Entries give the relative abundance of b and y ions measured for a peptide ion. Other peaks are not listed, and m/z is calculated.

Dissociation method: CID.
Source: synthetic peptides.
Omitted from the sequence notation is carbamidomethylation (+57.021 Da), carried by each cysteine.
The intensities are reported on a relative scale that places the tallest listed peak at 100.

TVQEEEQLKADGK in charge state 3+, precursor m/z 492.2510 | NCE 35
{201.123, 8} b2
{204.134, 3} y2
{329.182, 2} b3
{444.743, 2} y8^2+
{509.264, 2} y9^2+
{573.786, 12} y10^2+
{636.309, 3} b11^2+
{637.815, 100} y11^2+
{687.349, 1} y12^2+

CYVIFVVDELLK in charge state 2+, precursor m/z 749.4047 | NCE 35
{324.101, 16} b2
{358.713, 1} y6^2+
{373.281, 3} y3
{423.170, 62} b3
{481.781, 2} y8^2+
{502.324, 7} y4
{536.254, 23} b4
{538.324, 3} y9^2+
{587.858, 2} y10^2+
{617.350, 15} y5
{669.389, 8} y11^2+
{683.322, 20} b5
{716.419, 34} y6
{782.391, 21} b6
{815.487, 30} y7
{881.459, 5} b7
{962.556, 100} y8
{996.486, 4} b8
{1075.640, 54} y9
{1125.529, 11} b9
{1174.708, 47} y10
{1238.613, 8} b10
{1351.697, 7} b11

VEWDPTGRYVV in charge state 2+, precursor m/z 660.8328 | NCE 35
{229.118, 7} b2
{396.224, 4} y7^2+
{415.198, 4} b3
{530.225, 22} b4
{546.777, 30} y9^2+
{552.759, 22} b9^2+
{593.341, 22} y5
{602.293, 100} b10^2+
{611.299, 7} y10^2+
{791.441, 33} y7
{906.468, 11} y8
{941.448, 7} b8
{1092.547, 11} y9
{1104.511, 7} b9

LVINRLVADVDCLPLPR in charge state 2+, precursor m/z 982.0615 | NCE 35
{482.309, 8} y4
{595.393, 4} y5
{596.388, 7} b5
{709.472, 2} b6
{755.423, 100} y6
{762.422, 3} y13^2+
{808.540, 5} b7
{819.443, 3} y14^2+
{870.450, 6} y7
{875.985, 3} y15^2+
{879.577, 7} b8
{925.519, 2} y16^2+
{969.519, 61} y8
{994.604, 71} b9
{1084.546, 10} y9
{1093.673, 4} b10
{1155.583, 14} y10
{1208.700, 84} b11
{1254.651, 10} y11
{1367.735, 11} y12
{1368.730, 11} b12
{1481.814, 9} b13
{1691.951, 6} b15
{1789.004, 1} b16

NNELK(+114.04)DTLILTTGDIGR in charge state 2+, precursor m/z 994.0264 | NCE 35
{345.224, 17} y3
{358.136, 8} b3
{460.251, 4} y4
{471.220, 7} b4
{517.273, 13} y5
{618.321, 25} y6
{685.370, 9} b11^2+
{713.358, 11} b5
{719.368, 72} y7
{758.920, 3} y13^2+
{764.404, 1} b13^2+
{815.462, 10} y14^2+
{821.918, 1} b14^2+
{828.385, 11} b6
{832.452, 100} y8
{878.460, 2} b15^2+
{879.983, 6} y15^2+
{906.971, 1} b16^2+
{929.432, 14} b7
{937.005, 30} y16^2+
{945.536, 56} y9
{1042.516, 17} b8
{1058.620, 20} y10
{1155.600, 43} b9
{1159.668, 24} y11
{1268.684, 31} b10
{1274.695, 46} y12
{1369.732, 12} b11
{1470.780, 5} b12
{1516.833, 19} y13
{1527.801, 2} b13
{1629.917, 5} y14
{1642.828, 5} b14
{1755.912, 4} b15
{1758.960, 1} y15
{1812.934, 2} b16

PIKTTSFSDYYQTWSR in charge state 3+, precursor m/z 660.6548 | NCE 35
{211.144, 2} b2
{262.151, 16} y2
{275.143, 2} y4^2+
{339.239, 10} b3
{388.221, 4} b7^2+
{420.704, 10} y6^2+
{431.737, 5} b8^2+
{440.287, 4} b4
{448.230, 47} y3
{489.251, 61} b9^2+
{502.235, 13} y7^2+
{541.334, 6} b5
{549.278, 90} y4
{559.749, 6} y8^2+
{570.782, 56} b10^2+
{603.265, 7} y9^2+
{628.366, 12} b6
{652.314, 30} b11^2+
{676.799, 5} y10^2+
{677.337, 100} y5
{716.343, 33} b12^2+
{720.315, 3} y11^2+
{766.867, 11} b13^2+
{770.839, 4} y12^2+
{775.435, 18} b7
{821.363, 5} y13^2+
{840.400, 91} y6
{859.907, 10} b14^2+
{862.467, 13} b8
{885.410, 29} y14^2+
{903.423, 10} b15^2+
{941.952, 10} y15^2+
{977.494, 19} b9
{1003.463, 20} y7
{1118.490, 10} y8
{1140.557, 19} b10
{1205.522, 6} y9
{1303.620, 9} b11
{1431.679, 2} b12

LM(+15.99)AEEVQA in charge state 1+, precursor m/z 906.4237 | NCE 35
{332.164, 2} b3
{446.225, 1} y4
{461.206, 10} b4
{575.267, 3} y5
{590.249, 23} b5
{646.304, 10} y6
{689.317, 100} b6
{817.376, 85} b7

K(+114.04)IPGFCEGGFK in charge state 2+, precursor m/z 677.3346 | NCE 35
{356.229, 28} b2
{499.724, 3} y9^2+
{657.372, 1} b5
{697.297, 2} y6
{901.387, 1} y8
{998.440, 100} y9

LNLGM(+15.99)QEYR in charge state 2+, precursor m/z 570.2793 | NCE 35
{175.119, 5} y1
{228.134, 44} b2
{338.182, 29} y2
{341.218, 13} b3
{371.663, 2} y5^2+
{398.240, 2} b4
{400.174, 1} y6^2+
{456.716, 49} y7^2+
{467.225, 11} y3
{513.737, 25} y8^2+
{545.275, 6} b5
{595.283, 20} y4
{673.334, 3} b6
{742.319, 16} y5
{799.340, 100} y6
{802.376, 10} b7
{912.424, 77} y7
{965.440, 5} b8
{1026.467, 4} y8

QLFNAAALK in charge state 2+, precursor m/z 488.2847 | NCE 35
{147.113, 18} y1
{201.639, 7} y4^2+
{242.150, 27} b2
{260.197, 35} y2
{331.234, 71} y3
{367.713, 70} y7^2+
{389.218, 5} b3
{402.271, 87} y4
{424.255, 2} y8^2+
{473.308, 69} y5
{503.261, 1} b4
{587.351, 85} y6
{645.336, 2} b6
{716.373, 2} b7
{734.420, 100} y7
{829.457, 5} b8
{847.504, 3} y8

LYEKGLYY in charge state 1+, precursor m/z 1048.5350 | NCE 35
{406.197, 5} b3
{534.292, 5} b4
{591.314, 17} b5
{643.345, 18} y5
{704.398, 47} b6
{772.388, 12} y6
{867.461, 100} b7
{935.451, 2} y7